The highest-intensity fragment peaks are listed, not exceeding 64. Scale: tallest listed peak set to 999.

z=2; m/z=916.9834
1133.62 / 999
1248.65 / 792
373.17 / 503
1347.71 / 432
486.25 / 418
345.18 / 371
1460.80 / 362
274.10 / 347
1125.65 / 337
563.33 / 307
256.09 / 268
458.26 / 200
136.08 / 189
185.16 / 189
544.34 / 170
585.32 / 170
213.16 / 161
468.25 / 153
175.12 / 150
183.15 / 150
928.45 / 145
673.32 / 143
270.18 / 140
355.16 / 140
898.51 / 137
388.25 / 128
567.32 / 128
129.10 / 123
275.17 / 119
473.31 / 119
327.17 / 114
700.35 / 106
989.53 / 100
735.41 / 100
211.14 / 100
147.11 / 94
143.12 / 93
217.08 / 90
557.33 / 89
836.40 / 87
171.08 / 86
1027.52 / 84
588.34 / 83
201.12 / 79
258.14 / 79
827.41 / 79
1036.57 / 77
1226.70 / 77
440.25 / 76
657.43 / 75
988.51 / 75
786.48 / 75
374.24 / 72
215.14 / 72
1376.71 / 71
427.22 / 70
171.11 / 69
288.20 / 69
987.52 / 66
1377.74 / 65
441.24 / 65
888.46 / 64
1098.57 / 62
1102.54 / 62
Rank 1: N[+0.9840]TGVLVDPSTLFDVQVK
Match confidence: probable
PTMs: deamidation on N1; Elemental formula: C82H133N19O28; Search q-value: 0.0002; Order not fixed by the main ion series: N1-T2, S9-L11, V14-V16
Peaks accounted for:
| m/z | ion |
|---|---|
| 129.10 | y1-H2O |
| 147.11 | y1 |
| 185.16 | internal-VL-CO |
| 213.16 | internal-VL |
| 215.14 | internal-TL |
| 217.08 | b2 |
| 256.09 | b3-H2O |
| 258.14 | internal-TGV |
| 270.18 | internal-GVL |
| 274.10 | b3 |
| 345.18 | a4 |
| 355.16 | b4-H2O |
| 373.17 | b4 |
| 458.26 | a5 |
| 468.25 | b5-H2O |
| 473.31 | y4 |
| 486.25 | b5 |
| 557.33 | a6 |
| 567.32 | y10^2 |
| 585.32 | b6 |
| 588.34 | y5 |
| 700.35 | b7 |
| 1036.57 | y9 |
| 1098.57 | b11 |
| 1133.62 | y10 |
| 1248.65 | y11 |
| 1347.71 | y12 |
| 1460.80 | y13 |

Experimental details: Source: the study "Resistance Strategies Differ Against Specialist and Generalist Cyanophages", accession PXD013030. Sample details: organism: Synechococcus; treatment: cyanophage infection. Digested with trypsin. The fragmentation method was HCD, and the measurements were made on Q Exactive.